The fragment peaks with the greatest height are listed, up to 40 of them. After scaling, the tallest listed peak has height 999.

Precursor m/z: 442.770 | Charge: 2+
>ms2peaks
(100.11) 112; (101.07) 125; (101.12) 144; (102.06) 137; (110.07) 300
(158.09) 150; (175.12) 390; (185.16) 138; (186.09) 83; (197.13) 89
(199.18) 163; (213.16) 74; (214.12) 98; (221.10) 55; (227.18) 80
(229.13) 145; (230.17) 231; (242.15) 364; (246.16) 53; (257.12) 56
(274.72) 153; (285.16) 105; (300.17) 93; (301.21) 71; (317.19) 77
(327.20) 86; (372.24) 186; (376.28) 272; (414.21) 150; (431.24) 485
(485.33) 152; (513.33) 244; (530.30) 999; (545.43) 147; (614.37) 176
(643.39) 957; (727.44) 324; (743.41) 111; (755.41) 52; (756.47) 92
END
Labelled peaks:
175.12 → y1
246.16 → y2
317.19 → y3
431.24 → y4
530.30 → y5
643.39 → y6
756.47 → y7
242.15 → b3
158.09 → y1-NH3
229.13 → y2-NH3
300.17 → y3-NH3
414.21 → y4-NH3
101.07 → a2
185.16 → int. LV-CO
186.09 → int. NA
199.18 → int. IL-CO
213.16 → int. LV
214.12 → int. VN
227.18 → int. IL
257.12 → int. NAA
285.16 → int. VNA
327.20 → int. LVN
Leading candidate: GAILVNAAR
Posterior probability: 99%
Formula: C38H69N13O11
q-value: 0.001

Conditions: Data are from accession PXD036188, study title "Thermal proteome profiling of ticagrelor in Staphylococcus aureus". Material from Staphylococcus aureus was analysed. Proteins were proteolysed with trypsin. For these measurements the instrument was Q Exactive.